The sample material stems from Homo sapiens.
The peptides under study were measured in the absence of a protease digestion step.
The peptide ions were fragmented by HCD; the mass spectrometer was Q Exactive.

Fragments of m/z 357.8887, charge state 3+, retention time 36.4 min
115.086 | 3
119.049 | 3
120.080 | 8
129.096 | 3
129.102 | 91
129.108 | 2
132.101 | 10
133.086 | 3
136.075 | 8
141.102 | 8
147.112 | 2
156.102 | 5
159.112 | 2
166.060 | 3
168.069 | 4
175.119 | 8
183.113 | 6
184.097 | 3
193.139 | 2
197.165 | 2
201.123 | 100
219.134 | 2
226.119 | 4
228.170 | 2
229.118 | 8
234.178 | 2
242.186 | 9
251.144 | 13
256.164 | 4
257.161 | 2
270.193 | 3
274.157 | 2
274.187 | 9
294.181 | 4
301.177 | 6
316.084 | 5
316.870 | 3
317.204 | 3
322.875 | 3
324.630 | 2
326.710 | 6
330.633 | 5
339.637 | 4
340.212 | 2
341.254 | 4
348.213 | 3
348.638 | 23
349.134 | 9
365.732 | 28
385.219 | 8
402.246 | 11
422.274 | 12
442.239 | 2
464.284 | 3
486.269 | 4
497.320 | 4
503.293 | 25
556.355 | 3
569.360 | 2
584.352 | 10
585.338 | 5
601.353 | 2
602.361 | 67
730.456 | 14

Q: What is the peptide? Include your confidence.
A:
  DLIKVTQVR (confidence 0.99)

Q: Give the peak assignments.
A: a2 (201.123), y5 (602.361), y6++ (365.732), y4 (503.293), y6 (730.456), y7++ (422.274), y3 (402.246), y5-H2O (584.352), y2 (274.187), internal IK (242.186), y3-NH3 (385.219), b2 (229.118), y1 (175.119), y5-NH3 (585.338), internal IKV (341.254), y4-NH3 (486.269), b5 (569.360), y2-NH3 (257.161), internal KV (228.170)

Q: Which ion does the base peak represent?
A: For m/z 201.123, the assignment is a2: the first 2 residues (DL), charge 1+, minus CO.

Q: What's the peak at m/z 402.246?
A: The peak at m/z 402.246 is assigned to y3, which represents the last 3 residues (QVR), charge 1+.

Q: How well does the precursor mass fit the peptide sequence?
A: Calculation gives m/z 357.8889, hence an error of -0.5 ppm.

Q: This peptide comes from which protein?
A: Protein THEMIS2 (THEMIS2, Q5TEJ8), residues 48 to 56.